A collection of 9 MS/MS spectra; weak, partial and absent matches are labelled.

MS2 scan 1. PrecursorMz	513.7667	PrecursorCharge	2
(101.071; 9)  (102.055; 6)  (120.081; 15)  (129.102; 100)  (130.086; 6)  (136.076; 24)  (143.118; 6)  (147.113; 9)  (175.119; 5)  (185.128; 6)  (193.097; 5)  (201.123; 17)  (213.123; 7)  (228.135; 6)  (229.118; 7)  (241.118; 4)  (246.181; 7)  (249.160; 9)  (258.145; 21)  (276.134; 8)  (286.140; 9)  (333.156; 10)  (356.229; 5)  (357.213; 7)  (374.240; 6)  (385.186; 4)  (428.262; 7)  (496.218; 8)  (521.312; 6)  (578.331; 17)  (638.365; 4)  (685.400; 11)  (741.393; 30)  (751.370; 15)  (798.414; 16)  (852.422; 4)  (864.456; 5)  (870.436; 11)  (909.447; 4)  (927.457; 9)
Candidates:
1) (+57.02)-VEYGFQVK (prob. 0.70)
Peaks accounted for:
ion	m/z
Q immonium	101.071
E immonium	102.055
F immonium	120.081
a1	129.102
y1-NH3	130.086
Y immonium	136.076
y1	147.113
internal QV	228.135
y2	246.181
a2	258.145
internal FQ	276.134
b2	286.140
internal GFQ	333.156
y3-H2O	356.229
y3-NH3	357.213
y3	374.240
internal YGFQ	496.218
y4	521.312
y5	578.331
y6	741.393
y7-H2O	852.422
y7	870.436

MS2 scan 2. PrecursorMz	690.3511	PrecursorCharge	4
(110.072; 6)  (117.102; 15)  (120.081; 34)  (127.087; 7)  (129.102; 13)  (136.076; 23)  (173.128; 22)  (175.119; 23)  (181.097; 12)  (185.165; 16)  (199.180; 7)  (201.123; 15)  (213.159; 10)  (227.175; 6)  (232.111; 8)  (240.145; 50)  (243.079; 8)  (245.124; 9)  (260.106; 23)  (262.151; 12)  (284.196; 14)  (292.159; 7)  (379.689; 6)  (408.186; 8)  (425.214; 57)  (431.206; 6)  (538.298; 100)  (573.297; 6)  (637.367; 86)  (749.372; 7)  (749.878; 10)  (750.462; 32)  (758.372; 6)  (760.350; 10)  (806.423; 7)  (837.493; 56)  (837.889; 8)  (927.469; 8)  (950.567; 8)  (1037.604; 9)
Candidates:
1) VC(+57.02)K(+43.01)EFSHLGKEDFTSLSLVLYSR (prob. 0.75)
2) VC(+57.02)KEFSHLGK(+43.01)EDFTSLSLVLYSR (prob. 0.10)
Protein: Vitamin D-binding protein (GC, P02774)
Location: 28-50
Taxon: Homo sapiens
Peaks accounted for, assuming the first:
ion	m/z
H immonium	110.072
F immonium	120.081
Y immonium	136.076
internal SL-CO	173.128
y1	175.119
internal LV-CO	185.165
internal SL	201.123
internal LV	213.159
a2	232.111
y2-NH3	245.124
b2	260.106
y2	262.151
y3-NH3	408.186
y3	425.214
b3	431.206
y4	538.298
y5	637.367
y8	950.567
y9	1037.604

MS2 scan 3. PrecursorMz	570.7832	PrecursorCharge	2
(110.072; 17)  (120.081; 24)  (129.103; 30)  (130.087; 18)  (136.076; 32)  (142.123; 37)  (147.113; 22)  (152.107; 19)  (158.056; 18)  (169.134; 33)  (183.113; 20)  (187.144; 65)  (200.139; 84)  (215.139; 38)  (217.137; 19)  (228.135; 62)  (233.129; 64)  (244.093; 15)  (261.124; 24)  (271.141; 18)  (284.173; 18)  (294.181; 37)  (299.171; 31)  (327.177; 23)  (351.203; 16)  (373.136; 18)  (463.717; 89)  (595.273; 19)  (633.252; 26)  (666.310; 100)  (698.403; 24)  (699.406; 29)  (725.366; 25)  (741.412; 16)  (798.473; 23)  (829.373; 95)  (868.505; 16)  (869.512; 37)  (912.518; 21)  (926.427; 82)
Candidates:
1) LTPYADE(+57.02)FK (prob. 0.35)
2) LTPYAD(+57.02)EFK (prob. 0.35)
Peaks accounted for, assuming the first:
ion	m/z
F immonium	120.081
y1-H2O	129.103
y1-NH3	130.087
Y immonium	136.076
y1	147.113
a2	187.144
b2	215.139
internal PY-CO	233.129
internal PY	261.124
y2	294.181
internal ADE(+57.02)	373.136
y7^2+	463.717
y4	595.273
internal PYADE(+57.02)	633.252
y5	666.310
y6	829.373
y7	926.427

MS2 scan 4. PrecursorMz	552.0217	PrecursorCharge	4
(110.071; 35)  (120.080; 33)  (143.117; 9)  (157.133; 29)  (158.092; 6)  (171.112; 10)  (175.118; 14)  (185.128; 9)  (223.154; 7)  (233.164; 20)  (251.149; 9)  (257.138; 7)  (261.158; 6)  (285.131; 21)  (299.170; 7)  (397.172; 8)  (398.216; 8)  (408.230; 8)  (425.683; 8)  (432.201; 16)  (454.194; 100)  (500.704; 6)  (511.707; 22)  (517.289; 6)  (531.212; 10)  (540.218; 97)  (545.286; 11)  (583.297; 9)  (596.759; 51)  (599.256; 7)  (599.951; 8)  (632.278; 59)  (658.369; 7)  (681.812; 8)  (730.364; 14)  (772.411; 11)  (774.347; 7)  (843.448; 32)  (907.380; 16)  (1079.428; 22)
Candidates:
1) IFFHLNAVALGDGGH(+57.02)YTC(+57.02)R (prob. 0.90)
Elemental formula: C99H145N29O27S
Precursor mass error: -0.4 ppm
Explained intensity: 96%
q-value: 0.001
Protein: Alpha-1B-glycoprotein (A1BG, P04217)
Location: 262-280
Taxon: Homo sapiens
Peaks accounted for:
ion	m/z
H immonium	110.071
F immonium	120.080
internal AV-CO	143.117
internal AL-CO	157.133
y1-NH3	158.092
internal AV	171.112
y1	175.118
internal AL	185.128
internal HL-CO	223.154
a2	233.164
internal HL	251.149
internal FH-CO	257.138
b2	261.158
internal FH	285.131
internal LNA	299.170
y5^2+	397.172
internal FHL	398.216
b3	408.230
y6^2+	425.683
internal FFH	432.201
y7^2+	454.194
y8^2+	511.707
a4	517.289
y9-H2O^2+	531.212
y9^2+	540.218
b4	545.286
y10^2+	596.759
y4	599.256
y16^3+	599.951
y11^2+	632.278
b5	658.369
y12^2+	681.812
b6	772.411
y14^2+	774.347
b7	843.448
y7	907.380
y9	1079.428

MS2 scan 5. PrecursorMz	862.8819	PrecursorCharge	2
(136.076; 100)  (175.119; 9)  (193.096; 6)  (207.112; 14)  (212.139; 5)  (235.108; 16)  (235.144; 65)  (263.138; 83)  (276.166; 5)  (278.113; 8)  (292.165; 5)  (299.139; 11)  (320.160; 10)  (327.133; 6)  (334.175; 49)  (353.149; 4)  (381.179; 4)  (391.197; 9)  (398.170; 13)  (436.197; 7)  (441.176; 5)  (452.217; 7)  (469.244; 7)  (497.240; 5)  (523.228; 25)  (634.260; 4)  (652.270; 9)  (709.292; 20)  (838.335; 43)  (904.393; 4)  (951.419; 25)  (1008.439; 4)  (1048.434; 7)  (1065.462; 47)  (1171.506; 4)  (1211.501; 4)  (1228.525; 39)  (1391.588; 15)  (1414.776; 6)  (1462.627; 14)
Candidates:
1) VYAYYNLEE(+57.02)SC(+57.02)TR (prob. 0.50)
2) VYAYYNLE(+57.02)ESC(+57.02)TR (prob. 0.25)
Peaks accounted for, assuming the first:
ion	m/z
Y immonium	136.076
y1	175.119
internal YA-CO	207.112
internal YA	235.108
a2	235.144
b2	263.138
y2	276.166
internal YN	278.113
internal YY-CO	299.139
internal YY	327.133
b3	334.175
internal YNL	391.197
internal YAY	398.170
y3	436.197
internal YYN	441.176
a4	469.244
b4	497.240
y4	523.228
y5	709.292
y6	838.335
y7	951.419
y8-NH3	1048.434
y8	1065.462
y9-NH3	1211.501
y9	1228.525
y10	1391.588
y11	1462.627

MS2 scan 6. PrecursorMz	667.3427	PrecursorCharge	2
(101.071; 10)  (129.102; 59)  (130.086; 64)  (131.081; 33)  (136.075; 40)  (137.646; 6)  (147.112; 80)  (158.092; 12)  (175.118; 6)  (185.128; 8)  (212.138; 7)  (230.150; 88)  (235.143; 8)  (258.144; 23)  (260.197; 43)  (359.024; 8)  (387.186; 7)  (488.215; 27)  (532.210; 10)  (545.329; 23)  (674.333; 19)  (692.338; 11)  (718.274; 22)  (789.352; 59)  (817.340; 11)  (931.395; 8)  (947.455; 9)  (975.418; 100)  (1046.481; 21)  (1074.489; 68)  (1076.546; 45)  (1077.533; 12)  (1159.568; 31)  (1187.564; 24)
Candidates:
1) (+57.02)-TVEMRDGEVIK (prob. 0.60)
Peaks accounted for:
ion	m/z
y1-H2O	129.102
y1-NH3	130.086
a1	131.081
y1	147.112
a2	230.150
b2	258.144
y2	260.197
b3	387.186
b8^2+	488.215
y5	545.329
b5	674.333
b6	789.352
b8	975.418
b9	1074.489
y9	1076.546
a10	1159.568
b10	1187.564

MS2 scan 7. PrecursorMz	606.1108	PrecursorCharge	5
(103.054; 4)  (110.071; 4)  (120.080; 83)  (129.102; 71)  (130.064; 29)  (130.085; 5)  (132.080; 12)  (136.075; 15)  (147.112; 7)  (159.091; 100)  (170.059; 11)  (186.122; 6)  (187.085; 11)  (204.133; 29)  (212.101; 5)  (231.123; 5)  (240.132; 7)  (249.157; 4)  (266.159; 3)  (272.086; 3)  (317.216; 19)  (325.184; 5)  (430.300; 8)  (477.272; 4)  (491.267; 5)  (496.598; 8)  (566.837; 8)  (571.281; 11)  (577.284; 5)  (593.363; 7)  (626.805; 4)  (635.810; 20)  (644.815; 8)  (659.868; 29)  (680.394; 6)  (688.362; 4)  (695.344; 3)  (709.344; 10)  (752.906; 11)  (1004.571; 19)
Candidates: unknown

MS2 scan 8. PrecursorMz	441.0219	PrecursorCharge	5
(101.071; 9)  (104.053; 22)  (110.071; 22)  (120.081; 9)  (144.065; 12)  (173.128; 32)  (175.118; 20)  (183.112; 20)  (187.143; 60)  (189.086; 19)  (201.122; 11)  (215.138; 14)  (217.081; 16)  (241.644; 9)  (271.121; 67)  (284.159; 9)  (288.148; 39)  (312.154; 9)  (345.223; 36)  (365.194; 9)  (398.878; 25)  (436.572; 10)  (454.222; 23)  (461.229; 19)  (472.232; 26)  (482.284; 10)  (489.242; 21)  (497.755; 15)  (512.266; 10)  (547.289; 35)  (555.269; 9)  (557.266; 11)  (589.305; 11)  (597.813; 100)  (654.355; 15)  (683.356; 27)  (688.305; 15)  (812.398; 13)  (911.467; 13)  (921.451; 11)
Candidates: unidentified

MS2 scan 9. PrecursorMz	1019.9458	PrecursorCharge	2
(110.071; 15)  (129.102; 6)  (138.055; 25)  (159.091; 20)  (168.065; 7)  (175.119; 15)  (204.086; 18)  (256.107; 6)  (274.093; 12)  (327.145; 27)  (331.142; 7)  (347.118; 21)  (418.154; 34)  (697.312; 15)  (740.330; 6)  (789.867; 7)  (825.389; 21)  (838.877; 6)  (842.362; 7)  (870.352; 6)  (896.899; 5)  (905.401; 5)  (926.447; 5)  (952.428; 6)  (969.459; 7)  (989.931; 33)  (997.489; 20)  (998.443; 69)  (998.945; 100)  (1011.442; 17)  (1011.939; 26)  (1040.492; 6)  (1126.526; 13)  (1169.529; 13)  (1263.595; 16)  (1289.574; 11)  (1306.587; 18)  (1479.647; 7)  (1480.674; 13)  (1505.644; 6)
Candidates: not identified

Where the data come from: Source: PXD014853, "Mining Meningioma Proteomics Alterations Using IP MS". The sample comes from Homo sapiens. Interaction partners of Annexin A2 (ANXA2) were sought in meningioma brain tumor tissue by immunoprecipitation with an ANXA2-specific antibody followed by LC-MS/MS. This belongs to a larger proteomics study of meningioma grades versus non-tumor controls. Sample details: material: brain tumor tissue lysate; treatment: immunoprecipitation with anti-ANXA2 antibody; extract: ANXA2 immunoprecipitate, SDS-PAGE separated. The digesting enzyme was trypsin. MS/MS on Q Exactive, fragmentation by HCD.